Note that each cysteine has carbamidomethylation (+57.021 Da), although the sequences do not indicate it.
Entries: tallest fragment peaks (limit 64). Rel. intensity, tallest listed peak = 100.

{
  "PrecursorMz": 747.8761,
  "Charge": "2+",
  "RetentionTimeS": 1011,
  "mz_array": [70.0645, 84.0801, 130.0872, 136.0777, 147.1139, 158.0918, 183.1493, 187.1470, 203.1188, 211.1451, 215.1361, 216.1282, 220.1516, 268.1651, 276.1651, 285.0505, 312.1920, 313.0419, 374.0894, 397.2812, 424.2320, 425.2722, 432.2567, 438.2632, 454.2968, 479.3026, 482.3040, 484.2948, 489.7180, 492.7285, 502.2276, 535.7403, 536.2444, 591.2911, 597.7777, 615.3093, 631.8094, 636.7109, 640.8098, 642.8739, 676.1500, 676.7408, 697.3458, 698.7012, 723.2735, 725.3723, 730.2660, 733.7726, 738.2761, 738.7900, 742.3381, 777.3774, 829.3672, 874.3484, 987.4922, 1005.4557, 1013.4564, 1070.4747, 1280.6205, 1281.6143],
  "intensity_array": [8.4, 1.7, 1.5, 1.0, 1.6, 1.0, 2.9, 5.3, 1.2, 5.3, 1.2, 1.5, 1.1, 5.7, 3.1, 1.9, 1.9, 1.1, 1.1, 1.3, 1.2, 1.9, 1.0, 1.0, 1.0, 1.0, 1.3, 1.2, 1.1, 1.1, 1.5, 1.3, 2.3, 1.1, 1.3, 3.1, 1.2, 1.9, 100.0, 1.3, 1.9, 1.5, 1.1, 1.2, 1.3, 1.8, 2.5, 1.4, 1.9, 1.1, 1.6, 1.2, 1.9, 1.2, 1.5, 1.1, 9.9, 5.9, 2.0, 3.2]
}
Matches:
1) TLPLGPSSSSYETR (very high, 99%)
Modified residues: none | Formula: C64H103N17O24 | Error: +1.0 ppm | Explained intensity: 74% | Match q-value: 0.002
Fragment assignments: P immonium 70.0645 | Y immonium 136.0777 | y1-NH3 158.0918 | int. LP-CO 183.1493 | a2 187.1470 | int. LP 211.1451 | b2 215.1361 | int. PLG 268.1651 | y2 276.1651 | b3 312.1920 | a4 397.2812 | b4 425.2722 | b5 482.3040 | y10++ 535.7403 | y12-H2O++ 631.8094 | y12++ 640.8098 | y13++ 697.3458 | y6 742.3381 | y7 829.3672 | y9 1013.4564 | y10 1070.4747 | y12 1280.6205

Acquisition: Cleaved with trypsin. Acquired with CID fragmentation.